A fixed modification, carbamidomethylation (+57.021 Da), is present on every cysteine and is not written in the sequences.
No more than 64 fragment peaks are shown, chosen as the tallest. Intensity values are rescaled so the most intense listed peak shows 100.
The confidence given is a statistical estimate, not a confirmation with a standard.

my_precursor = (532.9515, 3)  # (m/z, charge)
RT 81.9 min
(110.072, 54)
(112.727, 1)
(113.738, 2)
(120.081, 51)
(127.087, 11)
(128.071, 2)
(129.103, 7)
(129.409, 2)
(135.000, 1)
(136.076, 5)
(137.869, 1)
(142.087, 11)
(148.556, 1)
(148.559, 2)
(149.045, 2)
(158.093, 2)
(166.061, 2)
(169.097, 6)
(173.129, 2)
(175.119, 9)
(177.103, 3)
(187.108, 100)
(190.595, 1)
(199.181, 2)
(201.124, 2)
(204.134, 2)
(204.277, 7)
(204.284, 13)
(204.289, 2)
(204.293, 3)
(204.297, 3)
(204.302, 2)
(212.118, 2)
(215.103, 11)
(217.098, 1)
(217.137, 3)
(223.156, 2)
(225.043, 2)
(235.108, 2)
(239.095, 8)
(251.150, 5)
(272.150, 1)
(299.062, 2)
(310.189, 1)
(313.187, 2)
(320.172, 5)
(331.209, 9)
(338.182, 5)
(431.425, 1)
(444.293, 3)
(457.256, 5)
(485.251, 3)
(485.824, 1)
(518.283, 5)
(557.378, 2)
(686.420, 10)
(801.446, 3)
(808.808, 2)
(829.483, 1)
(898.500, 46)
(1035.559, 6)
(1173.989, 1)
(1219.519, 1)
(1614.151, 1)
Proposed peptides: {"DVFSIHPDELIVGR": "high, 99%"}
Mods: none
Elemental formula: C72H113N19O22
Theoretical neutral mass: 1595.8308 Da
Explained intensity: 72%
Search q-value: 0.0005
Observed mass: 1595.833 Da
Cleavage: one end was not made by the enzyme
Peak annotations: {"187.108": "a2", "110.072": "imm H", "120.081": "imm F", "898.500": "y8", "215.103": "b2", "686.420": "y6", "175.119": "y1", "331.209": "y3", "1035.559": "y9", "251.150": "internal-IH", "518.283": "y9 2+", "338.182": "internal-SIH", "320.172": "internal-SIH-H2O", "801.446": "y7", "485.251": "internal-FSIH", "444.293": "y4", "557.378": "y5", "223.156": "internal-IH-CO", "173.129": "internal-SI-CO", "201.124": "internal-SI", "235.108": "internal-FS", "158.093": "y1-NH3", "217.098": "internal-FS-H2O"}

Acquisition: The protease used was trypsin. For these measurements the instrument was Q Exactive.